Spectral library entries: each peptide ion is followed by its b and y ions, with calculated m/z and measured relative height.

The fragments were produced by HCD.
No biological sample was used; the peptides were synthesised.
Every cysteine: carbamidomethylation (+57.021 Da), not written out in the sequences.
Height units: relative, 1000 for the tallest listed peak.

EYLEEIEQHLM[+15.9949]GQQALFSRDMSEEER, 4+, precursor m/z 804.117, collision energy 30
175.119  281 [y1+]
293.113  631 [b2+]
304.162  332 [y2+]
406.197  165 [b3+]
433.204  38 [y3+]
569.743  64 [y9++]
643.278  149 [y10++]
699.820  140 [y11++]
727.333  303 [y18+++]
735.338  245 [y12++]
780.319  67 [y6+]
799.367  250 [y13++]
813.034  453 [y20+++]
850.729  1000 [y21+++]
863.397  118 [y14++]
891.907  449 [y15++]
893.743  876 [y22+++]
936.757  811 [y23+++]
965.425  533 [y16++]
974.452  722 [y24+++]
1021.967  423 [y17++]
1090.497  314 [y18++]

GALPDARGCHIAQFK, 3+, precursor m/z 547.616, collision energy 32
129.066  35 [b2+]
147.113  54 [y1+]
242.150  60 [b3+]
294.181  107 [y2+]
339.203  3 [b4+]
372.214  9 [y6++]
422.240  30 [y3+]
452.229  3 [y7++]
480.740  3 [y8++]
493.277  132 [y4+]
518.243  14 [b10++]
558.790  8 [y9++]
574.785  4 [b11++]
594.309  440 [y10++]
606.361  50 [y5+]
610.304  18 [b12++]
651.822  117 [y11++]
674.333  8 [b13++]
700.349  1000 [y12++]
743.420  11 [y6+]
747.867  6 [b14++]
756.891  82 [y13++]
898.420  4 [b9+]
960.472  10 [y8+]
1035.479  4 [b10+]
1219.600  3 [b12+]

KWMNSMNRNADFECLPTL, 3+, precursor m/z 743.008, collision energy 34
132.102  228 [y1+]
233.150  319 [y2+]
315.182  67 [b2+]
330.202  1000 [y3+]
446.222  74 [b3+]
674.798  413 [b11++]
725.343  40 [y12++]
748.332  260 [b12++]
812.853  447 [b13++]
892.869  323 [b14++]
949.411  87 [b15++]
1348.589  42 [b11+]

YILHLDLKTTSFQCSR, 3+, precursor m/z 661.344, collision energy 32
175.119  458 [y1+]
262.151  102 [y2+]
277.155  433 [b2+]
422.182  116 [y3+]
527.298  156 [b4+]
550.240  229 [y4+]
557.769  208 [y9++]
614.311  214 [y10++]
671.825  78 [y11++]
697.309  251 [y5+]
728.367  257 [y12++]
755.409  362 [b6+]
784.341  378 [y6+]
796.896  402 [y13++]
853.438  1000 [y14++]
868.493  321 [b7+]
986.436  398 [y8+]

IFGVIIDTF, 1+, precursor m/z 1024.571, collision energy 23
166.086  5 [y1+]
261.160  33 [b2+]
267.134  33 [y2+]
318.181  82 [b3+]
382.161  39 [y3+]
417.250  671 [b4+]
495.245  67 [y4+]
530.334  1000 [b5+]
608.329  204 [y5+]
643.418  443 [b6+]
707.397  18 [y6+]
758.445  345 [b7+]
764.419  68 [y7+]
859.492  306 [b8+]
911.487  28 [y8+]

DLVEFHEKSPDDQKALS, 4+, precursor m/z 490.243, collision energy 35
106.050  680 [y1+]
110.071  357 [immonium H]
219.134  200 [y2+]
229.118  1000 [b2+]
418.266  88 [y4+]
437.219  252 [y8++]
452.225  170 [y12+++]
457.229  77 [b4+]
480.735  33 [y9++]
501.248  268 [y13+++]
544.262  171 [y14+++]
544.783  36 [y10++]
546.325  76 [y5+]
577.285  545 [y15+++]
609.304  113 [y11++]
614.979  22 [y16+++]
661.352  71 [y6+]
677.833  140 [y12++]
706.820  62 [b12++]
751.368  98 [y13++]
776.378  39 [y7+]
815.889  53 [y14++]
870.415  17 [b15++]
873.431  53 [y8+]
960.463  23 [y9+]

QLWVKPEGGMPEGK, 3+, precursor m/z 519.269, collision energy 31
147.113  271 [y1+]
204.134  545 [y2+]
215.618  104 [y4++]
242.150  149 [b2+]
281.139  15 [y5++]
333.177  44 [y3+]
428.229  55 [b3+]
430.230  689 [y4+]
451.208  695 [y9++]
515.255  892 [y10++]
561.270  53 [y5+]
564.790  279 [y11++]
618.292  67 [y6+]
657.829  620 [y12++]
675.313  376 [y7+]
705.348  98 [b13++]
714.371  333 [y13++]
804.356  155 [y8+]
901.408  1000 [y9+]
1029.503  112 [y10+]
1128.572  33 [y11+]

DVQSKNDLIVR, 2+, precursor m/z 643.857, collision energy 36
175.119  335 [y1+]
215.103  245 [b2+]
274.187  162 [y2+]
343.161  207 [b3+]
387.271  121 [y3+]
429.264  77 [y7++]
430.193  21 [b4+]
472.780  14 [y8++]
500.355  441 [y4+]
536.809  67 [y9++]
586.343  56 [y10++]
615.382  252 [y5+]
729.425  686 [y6+]
787.358  22 [b7+]
857.520  408 [y7+]
944.552  1000 [y8+]
1072.611  326 [y9+]

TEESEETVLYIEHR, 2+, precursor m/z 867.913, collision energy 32
175.119  276 [y1+]
231.098  675 [b2+]
312.178  455 [y2+]
360.140  236 [b3+]
441.220  309 [y3+]
447.172  121 [b4+]
554.305  376 [y4+]
576.215  90 [b5+]
688.346  33 [y11++]
705.257  20 [b6+]
717.368  755 [y5+]
752.868  79 [y12++]
806.305  24 [b7+]
817.389  17 [y13++]
830.452  1000 [y6+]
929.520  491 [y7+]
1018.458  29 [b9+]
1030.568  675 [y8+]
1159.611  516 [y9+]
1288.653  203 [y10+]
1375.685  416 [y11+]
1504.728  175 [y12+]